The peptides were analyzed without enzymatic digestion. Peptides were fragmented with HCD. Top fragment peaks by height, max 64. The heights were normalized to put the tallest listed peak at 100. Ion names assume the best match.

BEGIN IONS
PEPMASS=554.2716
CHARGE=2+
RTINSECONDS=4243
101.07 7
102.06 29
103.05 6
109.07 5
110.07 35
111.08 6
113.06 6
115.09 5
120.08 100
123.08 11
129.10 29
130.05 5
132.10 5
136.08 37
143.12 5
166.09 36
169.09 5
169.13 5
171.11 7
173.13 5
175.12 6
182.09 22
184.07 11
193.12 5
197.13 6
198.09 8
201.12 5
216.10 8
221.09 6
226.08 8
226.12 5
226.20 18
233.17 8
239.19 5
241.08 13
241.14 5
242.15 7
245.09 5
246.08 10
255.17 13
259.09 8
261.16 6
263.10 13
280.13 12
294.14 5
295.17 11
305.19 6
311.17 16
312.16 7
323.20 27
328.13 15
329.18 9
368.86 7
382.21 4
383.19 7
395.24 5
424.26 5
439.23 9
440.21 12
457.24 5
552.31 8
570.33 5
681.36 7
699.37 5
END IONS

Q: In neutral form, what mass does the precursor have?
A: Multiplying (m/z − 1.00728) by 2 gives a neutral mass of 1106.529 Da.

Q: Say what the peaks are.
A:
m/z 101.07: a1+
m/z 102.06: imm E
m/z 120.08: imm F
m/z 166.09: y1+
m/z 198.09: b2-H2O+
m/z 216.10: b2+
m/z 242.15: internal-IAG
m/z 263.10: y2-NH3+
m/z 280.13: y2+
m/z 311.17: b3-H2O+
m/z 312.16: b3-NH3+
m/z 329.18: b3+
m/z 382.21: b4-H2O+
m/z 383.19: b4-NH3+
m/z 439.23: b5-H2O+
m/z 440.21: b5-NH3+
m/z 457.24: b5+
m/z 552.31: b6-H2O+
m/z 570.33: b6+
m/z 681.36: b7-H2O+
m/z 699.37: b7+

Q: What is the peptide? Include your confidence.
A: QSIAGLEENF
Chance of being right: 99%

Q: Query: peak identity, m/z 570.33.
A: The identity of the m/z 570.33 peak is b6+: the first 6 residues (QSIAGL), charge 1+.

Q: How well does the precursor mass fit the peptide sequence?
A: The theoretical m/z is 554.2695, which gives an error of +3.8 ppm.

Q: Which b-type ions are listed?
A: b2, b3, b5, b6 and b7.

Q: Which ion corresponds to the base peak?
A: Peak at m/z 120.08, assigned imm F: the immonium ion of phenylalanine.